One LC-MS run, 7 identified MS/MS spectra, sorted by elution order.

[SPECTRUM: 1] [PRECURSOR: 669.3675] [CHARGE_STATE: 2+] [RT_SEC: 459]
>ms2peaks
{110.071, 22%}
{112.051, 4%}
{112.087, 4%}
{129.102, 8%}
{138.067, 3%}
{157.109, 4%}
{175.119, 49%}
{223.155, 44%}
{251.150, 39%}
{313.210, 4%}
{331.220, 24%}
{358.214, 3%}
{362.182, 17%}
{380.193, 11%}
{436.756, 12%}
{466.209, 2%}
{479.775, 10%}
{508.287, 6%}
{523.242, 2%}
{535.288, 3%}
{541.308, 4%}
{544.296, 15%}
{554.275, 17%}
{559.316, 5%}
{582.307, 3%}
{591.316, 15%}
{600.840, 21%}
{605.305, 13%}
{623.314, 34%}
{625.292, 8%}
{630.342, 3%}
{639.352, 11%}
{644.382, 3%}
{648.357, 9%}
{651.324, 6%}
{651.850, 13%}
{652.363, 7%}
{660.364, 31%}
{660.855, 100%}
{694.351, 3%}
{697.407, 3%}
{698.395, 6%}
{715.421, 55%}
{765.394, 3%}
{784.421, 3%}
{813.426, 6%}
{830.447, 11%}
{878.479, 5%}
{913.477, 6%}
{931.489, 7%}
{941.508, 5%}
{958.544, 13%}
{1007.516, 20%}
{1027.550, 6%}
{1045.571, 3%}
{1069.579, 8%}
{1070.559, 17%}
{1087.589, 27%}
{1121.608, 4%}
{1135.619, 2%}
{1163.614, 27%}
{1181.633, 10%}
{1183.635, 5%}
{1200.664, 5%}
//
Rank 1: HIEKDAALERR
Confidence: almost certain
Fragment annotation: 110.07 Imm-H | 112.09 Imm-R-NH3 | 157.11 y1-H2O | 175.12 y1 | 223.16 a2 | 251.15 b2 | 313.21 y2-H2O | 331.22 y2 | 358.21 y6^2 | 362.18 b3-H2O | 380.19 b3 | 479.78 y8^2 | 508.29 b4 | 535.29 y9-H2O^2 | 544.30 y9^2 | 582.31 b10^2 | 600.84 y10^2 | 605.31 b5-H2O | 623.31 b5 | 644.38 y5 | 660.36 precursor-H2O^2 | 660.86 precursor-NH3^2 | 694.35 b6 | 697.41 y6-H2O | 698.40 y6-NH3 | 715.42 y6 | 765.39 b7 | 813.43 y7-NH3 | 830.45 y7 | 878.48 b8 | 941.51 y8-NH3 | 958.54 y8 | 1007.52 b9 | 1069.58 y9-H2O | 1070.56 y9-NH3 | 1087.59 y9 | 1135.62 a10 | 1163.61 b10 | 1183.64 y10-NH3 | 1200.66 y10

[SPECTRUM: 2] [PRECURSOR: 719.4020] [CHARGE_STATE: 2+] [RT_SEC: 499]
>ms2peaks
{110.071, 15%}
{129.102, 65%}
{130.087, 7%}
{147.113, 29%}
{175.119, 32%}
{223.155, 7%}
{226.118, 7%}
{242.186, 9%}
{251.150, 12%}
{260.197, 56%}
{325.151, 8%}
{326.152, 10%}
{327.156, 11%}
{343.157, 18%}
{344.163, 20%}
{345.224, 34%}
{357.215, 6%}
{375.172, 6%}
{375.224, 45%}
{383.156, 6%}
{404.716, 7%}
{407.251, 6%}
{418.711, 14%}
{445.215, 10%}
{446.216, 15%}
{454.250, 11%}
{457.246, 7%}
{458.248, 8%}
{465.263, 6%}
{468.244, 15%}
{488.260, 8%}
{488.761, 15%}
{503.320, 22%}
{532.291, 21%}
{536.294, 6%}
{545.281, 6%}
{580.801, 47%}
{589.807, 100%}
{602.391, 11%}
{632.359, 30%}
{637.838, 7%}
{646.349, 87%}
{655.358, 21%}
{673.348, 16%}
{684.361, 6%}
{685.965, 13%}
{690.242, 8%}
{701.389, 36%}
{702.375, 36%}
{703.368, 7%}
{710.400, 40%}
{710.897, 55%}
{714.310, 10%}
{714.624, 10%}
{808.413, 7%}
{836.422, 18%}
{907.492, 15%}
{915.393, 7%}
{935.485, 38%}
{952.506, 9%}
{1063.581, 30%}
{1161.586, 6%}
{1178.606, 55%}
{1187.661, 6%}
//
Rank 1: HLREHYVKDLK
Confidence: almost certain
Fragment annotation: 110.07 Imm-H | 129.10 y1-H2O | 130.09 y1-NH3 | 147.11 y1 | 223.16 a2 | 242.19 y2-H2O | 251.15 b2 | 260.20 y2 | 357.22 y3-H2O | 375.22 y3 | 407.25 b3 | 418.71 b6^2 | 468.24 b7^2 | 503.32 y4 | 532.29 b8^2 | 536.29 b4 | 580.80 b9-H2O^2 | 589.81 b9^2 | 602.39 y5 | 637.84 b10-NH3^2 | 646.35 b10^2 | 673.35 b5 | 710.40 precursor-H2O^2 | 710.90 precursor-H2O^2 iso1 | 836.42 b6 | 907.49 a7 | 935.49 b7 | 1063.58 b8 | 1161.59 b9-NH3 | 1178.61 b9 | 1187.66 y9

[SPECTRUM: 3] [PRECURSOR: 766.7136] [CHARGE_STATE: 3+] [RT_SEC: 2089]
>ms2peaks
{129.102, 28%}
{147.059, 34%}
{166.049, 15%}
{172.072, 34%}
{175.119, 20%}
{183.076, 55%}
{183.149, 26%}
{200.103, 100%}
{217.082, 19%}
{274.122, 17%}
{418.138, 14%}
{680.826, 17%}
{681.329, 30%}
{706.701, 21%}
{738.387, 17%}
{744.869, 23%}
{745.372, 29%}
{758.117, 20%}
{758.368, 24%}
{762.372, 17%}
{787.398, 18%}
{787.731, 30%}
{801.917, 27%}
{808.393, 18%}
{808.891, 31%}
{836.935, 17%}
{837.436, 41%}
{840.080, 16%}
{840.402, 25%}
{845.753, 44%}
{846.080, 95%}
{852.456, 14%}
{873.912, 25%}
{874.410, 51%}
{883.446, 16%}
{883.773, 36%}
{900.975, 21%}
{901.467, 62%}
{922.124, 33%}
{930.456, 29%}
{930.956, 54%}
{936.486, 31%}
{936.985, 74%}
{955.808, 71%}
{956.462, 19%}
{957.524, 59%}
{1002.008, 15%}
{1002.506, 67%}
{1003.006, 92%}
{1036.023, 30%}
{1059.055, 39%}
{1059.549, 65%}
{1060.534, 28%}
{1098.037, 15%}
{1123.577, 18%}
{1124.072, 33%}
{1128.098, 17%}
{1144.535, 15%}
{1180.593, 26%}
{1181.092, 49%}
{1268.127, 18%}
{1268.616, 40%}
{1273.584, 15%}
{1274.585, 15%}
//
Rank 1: NGGPILMTQLENEYGSYQRK
Confidence: highly likely
Fragment annotation: 129.10 y1-H2O | 172.07 b2 | 738.39 y6 | 808.39 y13^2 | 808.89 y13^2 iso1 | 873.91 y14^2 | 874.41 y14^2 iso1 | 883.45 y7-H2O | 901.47 y7 | 930.46 y15^2 | 930.96 y15^2 iso1 | 1144.54 y9 | 1268.62 b12 | 1273.58 y10 | 1274.59 y10 iso1

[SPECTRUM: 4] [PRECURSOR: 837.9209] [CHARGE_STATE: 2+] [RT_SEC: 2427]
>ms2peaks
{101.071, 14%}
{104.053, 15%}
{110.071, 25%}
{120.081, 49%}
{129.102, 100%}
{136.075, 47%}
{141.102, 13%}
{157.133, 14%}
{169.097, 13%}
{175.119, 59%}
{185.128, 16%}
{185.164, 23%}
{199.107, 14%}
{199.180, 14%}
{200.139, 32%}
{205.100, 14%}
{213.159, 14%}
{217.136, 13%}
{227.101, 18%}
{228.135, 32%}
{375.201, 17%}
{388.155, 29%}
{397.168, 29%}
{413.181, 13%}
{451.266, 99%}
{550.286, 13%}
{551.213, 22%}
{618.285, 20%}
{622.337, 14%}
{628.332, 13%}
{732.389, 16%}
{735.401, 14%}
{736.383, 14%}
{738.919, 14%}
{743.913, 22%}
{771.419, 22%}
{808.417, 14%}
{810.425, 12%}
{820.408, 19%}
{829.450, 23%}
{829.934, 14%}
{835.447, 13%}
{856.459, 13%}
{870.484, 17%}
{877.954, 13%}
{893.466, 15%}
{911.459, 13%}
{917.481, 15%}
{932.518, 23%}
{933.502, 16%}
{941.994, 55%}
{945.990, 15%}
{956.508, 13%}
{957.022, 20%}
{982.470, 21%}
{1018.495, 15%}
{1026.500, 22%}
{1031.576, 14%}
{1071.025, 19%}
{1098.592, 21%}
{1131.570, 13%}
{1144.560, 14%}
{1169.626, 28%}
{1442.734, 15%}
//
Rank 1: TMCGLADLVYFSARK
Confidence: highly likely
Fragment annotation: 104.05 Imm-M | 120.08 Imm-F | 129.10 y1-H2O | 136.08 Imm-Y | 205.10 a2 | 771.42 y6 | 870.48 y7 | 1098.59 y9 | 1169.63 y10 | 1442.73 y13

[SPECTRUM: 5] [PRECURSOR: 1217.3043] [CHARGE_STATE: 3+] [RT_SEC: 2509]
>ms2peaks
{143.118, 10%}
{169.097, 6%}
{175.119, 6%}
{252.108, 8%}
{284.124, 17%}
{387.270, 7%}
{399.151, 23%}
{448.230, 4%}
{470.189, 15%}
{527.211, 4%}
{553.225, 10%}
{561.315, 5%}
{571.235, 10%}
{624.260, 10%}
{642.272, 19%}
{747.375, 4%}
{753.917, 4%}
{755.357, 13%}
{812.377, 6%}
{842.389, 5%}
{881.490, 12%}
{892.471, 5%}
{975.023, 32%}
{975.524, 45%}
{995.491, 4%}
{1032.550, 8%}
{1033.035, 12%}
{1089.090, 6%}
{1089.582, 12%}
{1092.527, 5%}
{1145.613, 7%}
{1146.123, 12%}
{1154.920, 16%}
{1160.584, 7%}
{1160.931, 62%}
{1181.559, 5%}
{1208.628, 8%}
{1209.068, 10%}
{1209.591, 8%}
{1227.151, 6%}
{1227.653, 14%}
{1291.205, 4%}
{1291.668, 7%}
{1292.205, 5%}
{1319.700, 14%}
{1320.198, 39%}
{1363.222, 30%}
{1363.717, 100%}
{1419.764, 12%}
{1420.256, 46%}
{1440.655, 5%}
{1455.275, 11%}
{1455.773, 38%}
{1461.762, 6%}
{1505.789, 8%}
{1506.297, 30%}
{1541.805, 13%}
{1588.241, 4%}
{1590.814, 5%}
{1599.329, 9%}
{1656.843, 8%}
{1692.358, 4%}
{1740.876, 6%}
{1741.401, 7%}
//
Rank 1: GIPADDATAISGQYLLDGNGTIRMPQLPPGQDVLR
Confidence: highly likely
Fragment annotation: 143.12 a2 | 175.12 y1 | 284.12 internal PAD | 387.27 y3 | 399.15 internal PADD | 470.19 internal PADDA | 571.24 internal PADDAT | 753.92 y13^2 | 812.38 b9 | 881.49 y8 | 975.02 y18^2 | 975.52 y18^2 iso1 | 1032.55 y19^2 | 1089.09 y20^2 | 1089.58 y20^2 iso1 | 1145.61 y21^2 | 1146.12 y21^2 iso1 | 1227.15 y22^2 | 1227.65 y22^2 iso1 | 1291.21 y23^2 | 1319.70 y24^2 | 1320.20 y24^2 iso1 | 1363.22 y25^2 | 1419.76 y26^2 | 1455.28 y27^2 | 1455.77 y27^2 iso1 | 1505.79 y28^2 | 1740.88 b18-H2O

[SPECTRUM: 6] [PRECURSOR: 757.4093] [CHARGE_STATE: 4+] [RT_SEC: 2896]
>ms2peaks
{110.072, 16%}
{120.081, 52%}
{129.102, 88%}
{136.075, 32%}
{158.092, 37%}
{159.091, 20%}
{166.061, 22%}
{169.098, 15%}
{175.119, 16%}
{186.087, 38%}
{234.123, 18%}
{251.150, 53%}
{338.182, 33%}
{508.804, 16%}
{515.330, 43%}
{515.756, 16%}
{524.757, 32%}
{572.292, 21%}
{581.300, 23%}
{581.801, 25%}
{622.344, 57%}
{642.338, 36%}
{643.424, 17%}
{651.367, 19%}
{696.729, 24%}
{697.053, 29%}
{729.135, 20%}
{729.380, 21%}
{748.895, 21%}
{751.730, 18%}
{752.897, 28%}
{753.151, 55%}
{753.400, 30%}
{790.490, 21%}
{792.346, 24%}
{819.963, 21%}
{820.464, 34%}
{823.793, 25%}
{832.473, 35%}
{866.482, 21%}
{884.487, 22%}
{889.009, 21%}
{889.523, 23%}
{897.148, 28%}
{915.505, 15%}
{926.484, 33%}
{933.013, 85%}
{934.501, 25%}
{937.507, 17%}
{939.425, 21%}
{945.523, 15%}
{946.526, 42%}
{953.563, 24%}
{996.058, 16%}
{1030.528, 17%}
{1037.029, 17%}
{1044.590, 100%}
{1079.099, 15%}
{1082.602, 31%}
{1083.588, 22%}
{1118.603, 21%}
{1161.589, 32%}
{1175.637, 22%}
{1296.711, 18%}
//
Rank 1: IHSPNENFPVDLFSKGIDMSQILLRR
Confidence: highly likely
Fragment annotation: 110.07 Imm-H | 120.08 Imm-F | 158.09 y1-NH3 | 175.12 y1 | 251.15 b2 | 338.18 b3 | 508.80 y8^2 | 651.37 y11^2 | 696.73 y18^3 | 729.14 y25^4 | 729.38 y25^4 iso1 | 752.90 precursor-H2O^4 | 753.15 precursor-NH3^4 | 753.40 precursor-NH3^4 iso1 | 832.47 y14^2 | 889.01 y15^2 | 897.15 y23^3 | 937.51 y16-H2O^2 | 939.43 b8 | 946.53 y16^2 | 996.06 y17^2 | 1044.59 y18^2
Further peaks fit a co-eluting peptide: NAGWQPRHTLPEGLATTLEYFKGILGR [z=4] - 186.09 b2 | 515.33 y5 | 643.42 y6 | 790.49 y7 | 953.56 y8 | 1082.60 y9 | 1161.59 b10

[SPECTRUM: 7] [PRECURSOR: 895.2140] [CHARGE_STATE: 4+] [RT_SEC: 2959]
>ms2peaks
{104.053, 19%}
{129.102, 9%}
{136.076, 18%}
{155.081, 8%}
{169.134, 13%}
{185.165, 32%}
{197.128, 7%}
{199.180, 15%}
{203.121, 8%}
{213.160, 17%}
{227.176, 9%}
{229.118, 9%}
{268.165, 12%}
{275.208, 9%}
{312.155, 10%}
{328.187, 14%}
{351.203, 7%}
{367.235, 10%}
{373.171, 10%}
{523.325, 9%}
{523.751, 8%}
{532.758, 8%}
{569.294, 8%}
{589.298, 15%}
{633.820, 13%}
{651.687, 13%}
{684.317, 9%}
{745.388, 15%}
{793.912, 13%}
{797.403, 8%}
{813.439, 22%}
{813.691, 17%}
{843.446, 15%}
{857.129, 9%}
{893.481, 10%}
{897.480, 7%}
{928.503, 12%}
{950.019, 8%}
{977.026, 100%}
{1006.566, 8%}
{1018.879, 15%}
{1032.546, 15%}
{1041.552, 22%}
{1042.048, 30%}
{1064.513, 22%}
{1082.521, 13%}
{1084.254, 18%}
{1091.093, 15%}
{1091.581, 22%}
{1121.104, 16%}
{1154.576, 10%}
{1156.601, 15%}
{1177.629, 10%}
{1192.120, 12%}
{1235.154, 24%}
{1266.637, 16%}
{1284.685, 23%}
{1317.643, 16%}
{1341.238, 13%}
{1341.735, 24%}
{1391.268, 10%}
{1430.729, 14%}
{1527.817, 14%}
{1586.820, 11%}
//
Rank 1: LLGEGGFAYSSLAMVEPGIVGVLYEENQEHIKK
Confidence: highly likely
Fragment annotation: 104.05 Imm-M | 129.10 y1-H2O | 136.08 Imm-Y | 155.08 internal PG | 185.17 internal IV-CO | 199.18 a2 | 213.16 internal IV | 227.18 b2 | 229.12 internal VE | 268.17 internal PGI | 275.21 y2 | 367.24 internal PGIV | 523.33 internal PGIVGV | 651.69 y17^3 | 745.39 b8 | 793.91 y13^2 | 843.45 y14^2 | 928.50 y16^2 | 977.03 y17^2 | 1032.55 y18-H2O^2 | 1041.55 y18^2 | 1042.05 y18^2 iso1 | 1064.51 b11-H2O | 1082.52 b11 | 1154.58 y9 | 1156.60 y20^2 | 1192.12 y21^2 | 1266.64 b13 | 1317.64 y10 | 1430.73 y11 | 1586.82 y13

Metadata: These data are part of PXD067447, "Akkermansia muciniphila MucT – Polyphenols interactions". The origin of the sample is Akkermansia muciniphila ATCC BAA-835. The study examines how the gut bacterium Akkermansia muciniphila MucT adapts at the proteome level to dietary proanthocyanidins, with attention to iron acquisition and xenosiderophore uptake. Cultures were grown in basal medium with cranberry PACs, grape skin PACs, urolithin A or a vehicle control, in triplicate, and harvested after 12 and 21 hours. The sample: strain: MucT (ATCC BAA-835); material: cells; medium: basal medium; treatment: vehicle control; time: 12 h. The peptides result from digestion with trypsin. Instrument: Orbitrap Exploris 480, HCD.